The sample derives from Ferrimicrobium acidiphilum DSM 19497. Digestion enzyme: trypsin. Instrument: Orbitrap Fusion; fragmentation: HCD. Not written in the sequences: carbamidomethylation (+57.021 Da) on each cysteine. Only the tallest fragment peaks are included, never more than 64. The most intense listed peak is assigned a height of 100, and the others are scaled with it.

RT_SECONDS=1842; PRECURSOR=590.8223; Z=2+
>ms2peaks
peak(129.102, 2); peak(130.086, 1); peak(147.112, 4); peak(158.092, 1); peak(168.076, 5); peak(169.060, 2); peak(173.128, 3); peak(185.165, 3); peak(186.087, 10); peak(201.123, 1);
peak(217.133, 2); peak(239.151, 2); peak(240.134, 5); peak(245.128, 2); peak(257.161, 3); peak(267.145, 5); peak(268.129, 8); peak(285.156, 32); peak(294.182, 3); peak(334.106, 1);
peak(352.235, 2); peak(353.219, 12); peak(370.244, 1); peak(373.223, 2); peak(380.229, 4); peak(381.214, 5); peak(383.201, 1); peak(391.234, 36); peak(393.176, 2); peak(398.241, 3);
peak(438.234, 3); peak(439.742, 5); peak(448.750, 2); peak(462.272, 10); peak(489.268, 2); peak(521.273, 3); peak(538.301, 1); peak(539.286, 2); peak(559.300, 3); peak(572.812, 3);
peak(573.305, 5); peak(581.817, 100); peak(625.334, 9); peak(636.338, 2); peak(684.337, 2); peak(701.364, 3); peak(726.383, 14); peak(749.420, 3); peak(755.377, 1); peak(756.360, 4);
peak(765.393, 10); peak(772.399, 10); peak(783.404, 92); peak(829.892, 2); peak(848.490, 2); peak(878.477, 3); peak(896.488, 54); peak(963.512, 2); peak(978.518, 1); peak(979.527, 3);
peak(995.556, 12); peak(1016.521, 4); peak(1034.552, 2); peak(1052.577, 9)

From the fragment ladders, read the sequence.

The precursor appears at m/z 590.8223 with charge 2+; its neutral mass is 1179.630 Da.

Take water plus a proton (19.018) as the start and read the y series from the C-terminus:
y1 147.112: +128.094 = K
y2 294.182: +147.070 = F
y3 391.234: +97.052 = P
y4 462.272: +71.038 = A
y5 625.334: +163.062 = Y
y6 726.383: +101.049 = T
y7 783.404: +57.021 = G
y8 896.488: +113.084 = L/I
y9 995.556: +99.068 = V
y10 1052.577: +57.021 = G
Between the last y ion and the whole peptide (MH+): 128.06 = Q

b ladder from the N-terminus, baseline proton = 1.007:
b2 186.087: +185.080 = possibly A + N, or G + Q
b3 285.156: +99.069 = V
b4 398.241: +113.085 = L/I

Matched peptide: QGVIGTYAPFK. Calculated mass: 1179.629 Da. Telling L from I takes more than these masses.

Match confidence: 99%
What each peak is: 129.10 y1-H2O; 130.09 y1-NH3; 147.11 y1; 158.09 a2; 168.08 b2-H2O; 169.06 b2-NH3; 186.09 b2; 217.13 PF-CO internal; 245.13 PF internal; 257.16 a3; 267.15 b3-H2O; 268.13 b3-NH3; 285.16 b3; 294.18 y2; 370.24 a4; 373.22 y3-H2O; 380.23 b4-H2O; 381.21 b4-NH3; 383.20 y7-H2O++; 391.23 y3; 393.18 GTYA internal; 398.24 b4; 438.23 b5-NH3; 439.74 y8-H2O++; 448.75 y8++; 462.27 y4; 538.30 b6-H2O; 539.29 b6-NH3; 581.82 prec-H2O++; 625.33 y5; 701.36 b7-H2O; 726.38 y6; 765.39 y7-H2O; 772.40 b8-H2O; 783.40 y7; 878.48 y8-H2O; 896.49 y8; 995.56 y9; 1016.52 b10-H2O; 1052.58 y10
Likely also present: M(ox)ADVLFGVEGK/2 at m/z 591.30, with 334.11 b3; 489.27 y5; 636.34 y6; 749.42 y7; 848.49 y8; 963.51 y9; 1034.55 y10